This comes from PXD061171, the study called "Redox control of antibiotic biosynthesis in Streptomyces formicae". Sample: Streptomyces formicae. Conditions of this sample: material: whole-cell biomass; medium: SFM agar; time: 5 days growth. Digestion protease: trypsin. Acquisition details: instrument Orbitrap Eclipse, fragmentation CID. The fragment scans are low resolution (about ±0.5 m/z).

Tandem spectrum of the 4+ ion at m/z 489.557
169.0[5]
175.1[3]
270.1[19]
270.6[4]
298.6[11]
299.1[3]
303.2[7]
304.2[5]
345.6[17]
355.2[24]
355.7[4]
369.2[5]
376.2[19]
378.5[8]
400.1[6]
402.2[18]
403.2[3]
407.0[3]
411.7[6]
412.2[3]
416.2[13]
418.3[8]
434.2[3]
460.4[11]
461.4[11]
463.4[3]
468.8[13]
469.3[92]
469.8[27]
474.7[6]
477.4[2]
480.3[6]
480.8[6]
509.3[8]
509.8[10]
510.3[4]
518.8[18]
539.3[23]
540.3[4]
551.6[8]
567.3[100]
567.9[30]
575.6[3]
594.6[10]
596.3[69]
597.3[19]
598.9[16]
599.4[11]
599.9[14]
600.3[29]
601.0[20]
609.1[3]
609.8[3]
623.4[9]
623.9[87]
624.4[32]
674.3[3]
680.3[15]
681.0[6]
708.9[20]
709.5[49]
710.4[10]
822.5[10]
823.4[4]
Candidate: [TMTpro]-EAK[TMTpro]PVILGHVQR
Estimated probability: 99%
Alternatives: nothing close
Calculated mass: 1954.1973 Da
Explained intensity: 59%
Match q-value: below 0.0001
From protein: ATP-dependent 6-phosphofructokinase (pfkA, A0A291QFJ3)
Location: 264-275
Annotation:
175.1 y1
303.2 y2
355.2 y6(2+)
402.2 y3
403.2 y3 iso1
411.7 y7(2+)
434.2 b1
461.4 y8(2+)
469.3 b3(2+)
509.8 y9(2+)
539.3 y4
540.3 y4 iso1
567.3 b5(2+)
594.6 b11(3+)
596.3 y5
597.3 y5 iso1
623.9 b6(2+)
680.3 b7(2+)
708.9 b8(2+)
709.5 y6
710.4 y6 iso1
822.5 y7
823.4 y7 iso1